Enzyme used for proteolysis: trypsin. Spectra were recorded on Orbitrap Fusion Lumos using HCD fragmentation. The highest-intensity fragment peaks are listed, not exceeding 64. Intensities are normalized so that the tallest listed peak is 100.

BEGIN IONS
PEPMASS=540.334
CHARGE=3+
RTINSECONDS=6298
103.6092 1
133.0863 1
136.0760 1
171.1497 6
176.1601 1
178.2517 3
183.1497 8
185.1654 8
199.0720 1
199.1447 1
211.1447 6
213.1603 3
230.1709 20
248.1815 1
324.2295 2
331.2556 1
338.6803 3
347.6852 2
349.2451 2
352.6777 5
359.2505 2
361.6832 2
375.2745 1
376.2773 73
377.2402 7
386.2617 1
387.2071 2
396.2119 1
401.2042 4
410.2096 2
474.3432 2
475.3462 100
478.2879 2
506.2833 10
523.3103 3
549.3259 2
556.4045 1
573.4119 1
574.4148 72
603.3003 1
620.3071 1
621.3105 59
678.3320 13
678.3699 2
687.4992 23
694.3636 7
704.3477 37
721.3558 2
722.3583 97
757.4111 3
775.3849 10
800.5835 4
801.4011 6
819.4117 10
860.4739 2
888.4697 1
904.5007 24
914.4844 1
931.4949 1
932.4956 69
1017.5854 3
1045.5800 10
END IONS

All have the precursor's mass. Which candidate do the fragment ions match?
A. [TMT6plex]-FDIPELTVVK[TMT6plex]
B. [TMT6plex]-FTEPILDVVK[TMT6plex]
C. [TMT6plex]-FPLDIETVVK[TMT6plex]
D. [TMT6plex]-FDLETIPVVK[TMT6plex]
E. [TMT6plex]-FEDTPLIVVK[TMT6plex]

Answer: E
b and y ions matched in the spectrum: 5 for A, 6 for B, 5 for C, 5 for D and 12 for E.

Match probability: 0.99
Ion assignments: y1 at 376.2773, y2 at 475.3462, y3 at 574.4148, y4 at 687.4992, y5 at 800.5835, b1 at 377.2402, b2 at 506.2833, b3 at 621.3105, b4 at 722.3583, b5 at 819.4117, b6 at 932.4956, b7 at 1045.5800, y1-NH3 at 359.2505, y3-H2O at 556.4045, b3-H2O at 603.3003, b4-H2O at 704.3477, b5-H2O at 801.4011, b6-H2O at 914.4844, a1 at 349.2451, a2 at 478.2879, a4 at 694.3636, a6 at 904.5007, a7 at 1017.5854, internal VV-CO at 171.1497, internal PL-CO at 183.1497, internal IV-CO at 185.1654, internal VV at 199.1447, internal PL at 211.1447, internal IV at 213.1603, internal PLI at 324.2295, intact tag at 230.1709